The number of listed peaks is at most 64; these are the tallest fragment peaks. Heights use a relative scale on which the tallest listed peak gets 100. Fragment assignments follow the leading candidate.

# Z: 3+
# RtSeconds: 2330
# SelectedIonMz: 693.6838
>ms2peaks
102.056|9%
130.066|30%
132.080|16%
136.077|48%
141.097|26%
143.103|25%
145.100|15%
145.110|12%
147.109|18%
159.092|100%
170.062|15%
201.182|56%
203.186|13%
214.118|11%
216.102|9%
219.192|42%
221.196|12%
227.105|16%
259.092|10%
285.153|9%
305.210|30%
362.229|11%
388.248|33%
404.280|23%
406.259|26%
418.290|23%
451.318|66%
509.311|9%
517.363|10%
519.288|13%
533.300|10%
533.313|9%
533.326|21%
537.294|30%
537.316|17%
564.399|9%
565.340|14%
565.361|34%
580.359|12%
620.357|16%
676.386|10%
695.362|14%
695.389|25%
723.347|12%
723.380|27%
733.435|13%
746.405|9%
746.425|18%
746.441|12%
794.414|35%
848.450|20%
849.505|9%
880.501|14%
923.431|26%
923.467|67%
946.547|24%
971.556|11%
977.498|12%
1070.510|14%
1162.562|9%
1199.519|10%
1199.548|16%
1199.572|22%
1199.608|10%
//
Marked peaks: 451.318 [y1+ +K(itraq8)]; 565.361 [y2+ +N]; 406.259 [b1+ +(itraq8)-T]; 537.294 [b2+ +M]; 723.380 [b3+ +W]; 794.414 [b4+ +A]; 923.467 [b5+ +E]; 1199.572 [b7+ +FE]; 676.386 [y3-H2O+]; 519.288 [b2-H2O+]; 509.311 [a2+]; 695.389 [a3+]; 102.056 [imm. E]; 159.092 [imm. W]; 305.210 [whole tag]
Putative IDs:
#1 (itraq8)-TMWAEFEWENK(itraq8) (99%)
Chemical formula: C82[13C]14H139N21[15N]2O26S
Calculated mass: 2078.0393 Da
Matched intensity: 37%
Backbone bonds with an ion: 8 of 10
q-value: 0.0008
Precursor neutral mass: 2078.030 Da
Order not shown by the fragments: F6-E7, W8-E9

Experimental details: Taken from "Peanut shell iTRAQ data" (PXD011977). Derived from Arachis hypogaea. The sample: run type: fraction series; material: shell; extract: high-pH reversed-phase peptide fraction; itraq channels: mixed treatment conditions. Protease used: trypsin. Spectrometer: TripleTOF 5600.